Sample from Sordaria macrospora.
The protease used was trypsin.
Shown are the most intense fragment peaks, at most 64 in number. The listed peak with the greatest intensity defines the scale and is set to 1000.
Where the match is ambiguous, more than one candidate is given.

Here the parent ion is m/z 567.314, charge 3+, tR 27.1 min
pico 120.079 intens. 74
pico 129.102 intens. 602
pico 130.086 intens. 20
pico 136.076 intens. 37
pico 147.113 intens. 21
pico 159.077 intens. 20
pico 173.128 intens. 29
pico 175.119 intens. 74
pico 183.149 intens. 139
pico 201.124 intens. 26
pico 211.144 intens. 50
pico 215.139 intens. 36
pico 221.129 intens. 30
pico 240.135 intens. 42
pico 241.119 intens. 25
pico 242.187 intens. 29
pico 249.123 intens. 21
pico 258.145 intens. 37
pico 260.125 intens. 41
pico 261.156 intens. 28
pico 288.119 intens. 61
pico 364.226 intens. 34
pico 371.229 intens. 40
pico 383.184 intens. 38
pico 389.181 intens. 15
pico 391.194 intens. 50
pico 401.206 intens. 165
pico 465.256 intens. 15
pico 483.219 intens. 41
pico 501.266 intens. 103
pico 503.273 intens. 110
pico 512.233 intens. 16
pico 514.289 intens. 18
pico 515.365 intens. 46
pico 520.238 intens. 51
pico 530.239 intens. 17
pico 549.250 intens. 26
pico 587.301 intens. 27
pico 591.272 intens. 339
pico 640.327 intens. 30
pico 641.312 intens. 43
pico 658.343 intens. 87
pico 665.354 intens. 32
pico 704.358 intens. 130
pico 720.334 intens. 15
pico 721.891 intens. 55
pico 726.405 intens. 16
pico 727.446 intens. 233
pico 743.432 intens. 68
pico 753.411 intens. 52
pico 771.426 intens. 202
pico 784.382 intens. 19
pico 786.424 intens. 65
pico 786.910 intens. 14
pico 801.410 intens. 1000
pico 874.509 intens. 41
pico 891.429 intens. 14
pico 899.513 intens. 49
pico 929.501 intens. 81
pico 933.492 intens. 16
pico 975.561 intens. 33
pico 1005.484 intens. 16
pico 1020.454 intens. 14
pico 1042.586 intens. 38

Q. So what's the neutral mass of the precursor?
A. 1698.920 Da, which is the difference m/z − 1.00728 multiplied by 3.

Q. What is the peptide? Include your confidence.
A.
- KELSEALKPIAESQ[Deamidated]R: almost certain, 98%

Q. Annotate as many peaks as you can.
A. y7 (801.410) | y5 (591.272) | b7 (771.426) | y7^2 (401.206) | internal PI-CO (183.149) | y6 (704.358) | b6 (658.343) | y8 (929.501) | y1 (175.119) | a7 (743.432) | y14^2 (786.424) | internal SEA (288.119) | y13^2 (721.891) | b7-H2O (753.411) | y4 (520.238) | y3 (391.194) | internal PI (211.144) | b8 (899.513) | b6-NH3 (641.312) | b2-H2O (240.135) | b3 (371.229) | y9 (1042.586) | b2 (258.145) | y12^2 (665.354) | b6-H2O (640.327) | internal LS-CO (173.128) | internal LK (242.187) | b5 (587.301) | internal LS (201.124) | b2-NH3 (241.119) | y7-NH3 (784.382) | y8^2 (465.256)

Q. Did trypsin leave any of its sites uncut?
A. The enzyme failed to cut after K1, giving a count of 1.

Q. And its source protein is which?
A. Protein disulfide-isomerase (SMACR_00384, A0A8S8ZR77), residues 260 to 274.

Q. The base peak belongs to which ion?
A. The peak at m/z 801.410 is assigned to y7, which represents the last 7 residues (PIAESQR), charge 1+.

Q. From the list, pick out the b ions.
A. b2, b3, b5, b6, b7 and b8.